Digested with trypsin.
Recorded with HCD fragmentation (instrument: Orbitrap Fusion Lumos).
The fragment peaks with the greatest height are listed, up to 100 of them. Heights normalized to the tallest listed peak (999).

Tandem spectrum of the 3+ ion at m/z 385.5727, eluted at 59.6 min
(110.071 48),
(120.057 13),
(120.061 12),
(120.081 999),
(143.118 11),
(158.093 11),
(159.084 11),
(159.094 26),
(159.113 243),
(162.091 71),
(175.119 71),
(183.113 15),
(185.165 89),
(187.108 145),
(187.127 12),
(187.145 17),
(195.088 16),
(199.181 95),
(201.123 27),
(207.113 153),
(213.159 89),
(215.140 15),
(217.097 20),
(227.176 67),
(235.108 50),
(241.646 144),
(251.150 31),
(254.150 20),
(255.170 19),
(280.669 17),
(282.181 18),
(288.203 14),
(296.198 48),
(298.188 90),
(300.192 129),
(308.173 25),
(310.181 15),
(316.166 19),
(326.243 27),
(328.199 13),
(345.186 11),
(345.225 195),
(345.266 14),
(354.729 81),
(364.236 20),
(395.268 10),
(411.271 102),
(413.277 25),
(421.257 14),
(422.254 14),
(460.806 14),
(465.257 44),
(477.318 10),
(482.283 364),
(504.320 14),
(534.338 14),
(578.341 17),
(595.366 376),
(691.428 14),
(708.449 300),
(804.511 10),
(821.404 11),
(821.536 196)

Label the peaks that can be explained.
175.119 -> y1 +R, 288.203 -> y2 +I, 345.225 -> y3 +G, 482.283 -> y4 +H, 241.646 -> y4^2, 595.366 -> y5 +L, 298.188 -> y5^2, 708.449 -> y6 +L, 354.729 -> y6^2, 821.536 -> y7 +L, 411.271 -> y7^2, 460.806 -> y8^2 +V, 504.320 -> y9^2 +S, 235.108 -> b2 +FS, 158.093 -> y1-17, 328.199 -> y3-17, 465.257 -> y4-17, 578.341 -> y5-17, 691.428 -> y6-17, 804.511 -> y7-17, 217.097 -> b2-18, 316.166 -> b3-18, 207.113 -> a2, 159.113 -> internal SV-28, 185.165 -> internal VL-28, 187.108 -> internal SV, 195.088 -> internal HG, 199.181 -> internal LL-28, 213.159 -> internal VL, 227.176 -> internal LL, 251.150 -> internal LH, 282.181 -> internal SVL-18, 300.192 -> internal SVL, 308.173 -> internal LHG, 326.243 -> internal VLL, 364.236 -> internal LLH, 413.277 -> internal SVLL, 421.257 -> internal LLHG, 477.318 -> internal LLLH, 110.071 -> immonium H, 120.081 -> immonium F

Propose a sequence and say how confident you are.
FSVLLLHGIR (very strong)

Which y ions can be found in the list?
y1, y2, y3, y4, y5, y6, y7, y8 and y9.